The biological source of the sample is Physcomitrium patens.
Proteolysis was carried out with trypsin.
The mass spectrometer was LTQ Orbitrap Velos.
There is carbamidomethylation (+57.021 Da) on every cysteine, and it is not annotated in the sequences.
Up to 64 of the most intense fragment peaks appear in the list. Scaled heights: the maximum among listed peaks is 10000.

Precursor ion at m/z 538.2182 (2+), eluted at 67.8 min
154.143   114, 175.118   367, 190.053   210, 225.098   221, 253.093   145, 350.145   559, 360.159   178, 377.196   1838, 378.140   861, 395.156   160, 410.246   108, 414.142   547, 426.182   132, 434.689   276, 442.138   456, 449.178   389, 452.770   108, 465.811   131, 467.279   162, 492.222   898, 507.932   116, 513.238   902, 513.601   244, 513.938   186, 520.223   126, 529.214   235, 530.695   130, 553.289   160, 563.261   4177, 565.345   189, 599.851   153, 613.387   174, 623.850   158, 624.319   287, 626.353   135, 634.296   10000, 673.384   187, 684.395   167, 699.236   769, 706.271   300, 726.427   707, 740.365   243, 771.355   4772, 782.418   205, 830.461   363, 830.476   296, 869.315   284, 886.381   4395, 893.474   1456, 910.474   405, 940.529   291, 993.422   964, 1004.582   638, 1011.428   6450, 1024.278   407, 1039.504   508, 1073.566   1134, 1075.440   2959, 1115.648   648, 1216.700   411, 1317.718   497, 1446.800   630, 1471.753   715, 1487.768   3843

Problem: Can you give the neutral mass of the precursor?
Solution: With 1.00728 as the proton mass, (m/z − 1.00728) × 2 = 1074.422 Da.

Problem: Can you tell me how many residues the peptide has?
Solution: Its length is 9 residues.

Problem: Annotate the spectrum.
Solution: y6+ 634.296; y7+ 771.355; y8+ 886.381; y5+ 563.261; y3+ 377.196; y4+ 492.222; b3-CH4SO+ 378.140; b6+ 699.236; a3+ 414.142; b3+ 442.138; b4-CH4SO+ 449.178; y1+ 175.118; y8-H2O++ 434.689; p-H2O++ 529.214; internal DH-CO 225.098; b1+ 190.053; internal DH 253.093

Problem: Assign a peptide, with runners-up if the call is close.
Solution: (ac)-M(ox)DHAADAMR
ID confidence: secure, 99%

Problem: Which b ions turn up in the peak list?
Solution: b1, b3 and b6.

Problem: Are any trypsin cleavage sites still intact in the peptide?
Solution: There are none.